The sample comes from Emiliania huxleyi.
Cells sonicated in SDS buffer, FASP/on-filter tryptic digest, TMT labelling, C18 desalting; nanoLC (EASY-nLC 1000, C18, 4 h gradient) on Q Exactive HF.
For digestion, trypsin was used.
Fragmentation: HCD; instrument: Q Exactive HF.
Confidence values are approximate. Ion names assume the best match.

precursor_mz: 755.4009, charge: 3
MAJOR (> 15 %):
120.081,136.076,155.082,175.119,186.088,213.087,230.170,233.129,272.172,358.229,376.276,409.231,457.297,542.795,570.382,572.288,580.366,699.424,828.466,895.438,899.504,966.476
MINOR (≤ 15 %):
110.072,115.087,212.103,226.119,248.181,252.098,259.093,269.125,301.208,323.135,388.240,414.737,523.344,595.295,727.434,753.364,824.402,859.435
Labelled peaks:
y1 +R 175.12
y2 +P 272.17
y3 +H 409.23
y5 +GE 595.30
y7 +SA 753.36
y8 +A 824.40
y9 +A 895.44
y10 +A 966.48
b1 +[TMT6plex]-Q 358.23
b2 +V 457.30
b3 +I 570.38
b4 +E 699.42
b5 +E 828.47
b6 +A 899.50
AN internal 186.09
EE internal 259.09
H immonium 110.07
cleaved tag 230.17
Best candidate: [TMT6plex]-QVIEEANATIAAASAGEHPR [firm]
Mods: a TMT 6/10/11-plex tag on the N-terminus; Calculated mass: 2263.1760 Da; Measured neutral mass: 2263.181 Da